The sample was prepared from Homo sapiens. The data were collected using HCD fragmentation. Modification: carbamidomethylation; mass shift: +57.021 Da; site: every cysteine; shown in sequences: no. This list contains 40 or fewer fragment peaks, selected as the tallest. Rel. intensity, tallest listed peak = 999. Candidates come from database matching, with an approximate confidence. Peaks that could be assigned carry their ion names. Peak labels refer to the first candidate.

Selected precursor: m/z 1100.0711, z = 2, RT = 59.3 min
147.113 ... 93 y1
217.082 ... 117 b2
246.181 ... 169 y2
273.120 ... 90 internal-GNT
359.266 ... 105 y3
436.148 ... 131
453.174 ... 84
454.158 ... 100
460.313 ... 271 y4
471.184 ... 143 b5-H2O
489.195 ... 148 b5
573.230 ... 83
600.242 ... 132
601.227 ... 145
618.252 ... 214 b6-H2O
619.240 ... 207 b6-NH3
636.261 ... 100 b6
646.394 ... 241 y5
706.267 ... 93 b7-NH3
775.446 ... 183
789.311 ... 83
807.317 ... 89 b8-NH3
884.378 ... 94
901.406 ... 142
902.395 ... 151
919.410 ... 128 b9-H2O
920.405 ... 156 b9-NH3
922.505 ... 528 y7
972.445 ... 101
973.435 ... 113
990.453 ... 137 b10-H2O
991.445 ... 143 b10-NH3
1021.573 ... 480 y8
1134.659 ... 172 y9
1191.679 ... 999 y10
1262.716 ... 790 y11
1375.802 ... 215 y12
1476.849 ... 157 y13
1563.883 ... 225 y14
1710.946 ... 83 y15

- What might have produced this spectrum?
    SEGNTFSTLAGLVFEWTIVK | 0.99

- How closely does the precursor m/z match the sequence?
  The theoretical value, m/z 1100.0702, yields a relative error of +0.8 ppm.

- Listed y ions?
  y1, y2, y3, y4, y5, y7, y8, y9, y10, y11, y12, y13, y14 and y15.